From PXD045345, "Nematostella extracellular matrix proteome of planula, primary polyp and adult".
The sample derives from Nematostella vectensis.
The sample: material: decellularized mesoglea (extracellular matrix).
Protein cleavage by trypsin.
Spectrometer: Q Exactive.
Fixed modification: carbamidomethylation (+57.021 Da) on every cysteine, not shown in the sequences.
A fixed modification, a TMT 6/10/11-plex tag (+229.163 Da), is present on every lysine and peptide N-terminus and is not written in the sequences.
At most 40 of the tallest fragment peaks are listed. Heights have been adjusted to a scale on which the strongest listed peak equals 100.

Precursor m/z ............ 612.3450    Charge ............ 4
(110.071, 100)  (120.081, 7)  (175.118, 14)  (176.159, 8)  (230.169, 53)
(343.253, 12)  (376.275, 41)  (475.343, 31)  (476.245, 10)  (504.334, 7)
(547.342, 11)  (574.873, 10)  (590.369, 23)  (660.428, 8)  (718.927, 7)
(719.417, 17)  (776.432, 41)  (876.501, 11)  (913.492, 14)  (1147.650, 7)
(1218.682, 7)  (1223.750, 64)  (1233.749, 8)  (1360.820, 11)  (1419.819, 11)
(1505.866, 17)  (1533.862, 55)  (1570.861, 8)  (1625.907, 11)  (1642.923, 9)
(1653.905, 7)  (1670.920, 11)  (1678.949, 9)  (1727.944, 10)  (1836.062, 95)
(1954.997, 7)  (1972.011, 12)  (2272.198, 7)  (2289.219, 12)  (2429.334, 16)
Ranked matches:
  LFGLTDKEGNHGEDVK	99%
Molecular formula: C100[13C]12H179N24[15N]3O33; Intensity explained: 64%; Backbone bonds with an ion: 12 of 15; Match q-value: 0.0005; Protein match: Mannosylglycerate hydrolase MGH1-like glycoside hydrolase domain-containing protein (NEMVEDRAFT_v1g208515, A7S8Q7); Location: 110-125; Species: Nematostella vectensis; Neutral mass: 2445.351 Da
Fragment ions:
110.071,imm(H)
120.081,imm(F)
230.169,intact tag
343.253,b1
376.275,y1
475.343,y2
547.342,b3
590.369,y3
660.428,b4
719.417,y4
776.432,y5
876.501,b6
913.492,y6
1233.749,b7
1419.819,b9
1505.866,a10
1533.862,b10
1570.861,y10
1642.923,a11
1653.905,b11-NH3
1670.920,b11
1727.944,b12
1954.997,b14-NH3
1972.011,b14